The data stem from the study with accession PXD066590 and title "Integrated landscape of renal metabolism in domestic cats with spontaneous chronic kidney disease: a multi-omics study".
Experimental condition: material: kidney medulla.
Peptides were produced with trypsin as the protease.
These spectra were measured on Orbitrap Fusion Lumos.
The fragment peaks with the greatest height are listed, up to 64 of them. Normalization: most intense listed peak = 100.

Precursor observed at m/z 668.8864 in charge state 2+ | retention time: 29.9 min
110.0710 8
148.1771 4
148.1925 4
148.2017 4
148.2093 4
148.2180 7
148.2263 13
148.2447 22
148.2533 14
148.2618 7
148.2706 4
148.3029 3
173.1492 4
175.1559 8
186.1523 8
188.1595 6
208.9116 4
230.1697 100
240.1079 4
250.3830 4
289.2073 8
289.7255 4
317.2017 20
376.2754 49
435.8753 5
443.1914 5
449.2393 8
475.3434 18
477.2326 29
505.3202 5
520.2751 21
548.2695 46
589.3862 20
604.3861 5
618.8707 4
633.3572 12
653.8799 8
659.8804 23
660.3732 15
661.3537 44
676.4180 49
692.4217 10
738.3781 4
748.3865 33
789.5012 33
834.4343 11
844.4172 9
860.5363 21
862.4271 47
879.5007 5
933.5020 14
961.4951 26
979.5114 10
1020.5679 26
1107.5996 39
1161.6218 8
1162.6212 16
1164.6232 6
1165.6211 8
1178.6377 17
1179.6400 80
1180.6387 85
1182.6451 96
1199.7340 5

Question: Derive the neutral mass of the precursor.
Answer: Computed: 1335.758 Da. Method: (m/z − 1.00728) × 2.

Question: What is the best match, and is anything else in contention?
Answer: (+229.16)-SC(+57.02)ALSNVK(+229.16) (near certain)

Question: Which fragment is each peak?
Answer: {"230.1697": "intact tag", "289.2073": "a1", "317.2017": "b1", "376.2754": "y1", "449.2393": "a2", "475.3434": "y2", "477.2326": "b2", "520.2751": "a3", "548.2695": "b3", "589.3862": "y3", "633.3572": "a4", "659.8804": "precursor-H2O(2+)", "660.3732": "precursor-NH3(2+)", "661.3537": "b4", "676.4180": "y4", "748.3865": "b5", "789.5012": "y5", "834.4343": "a6", "844.4172": "b6-H2O", "860.5363": "y6", "862.4271": "b6", "933.5020": "a7", "961.4951": "b7", "1020.5679": "y7"}

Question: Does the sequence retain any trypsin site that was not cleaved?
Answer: Missed sites: 0.

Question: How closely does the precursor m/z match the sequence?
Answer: Theory gives m/z 668.8866; the error is then -0.3 ppm.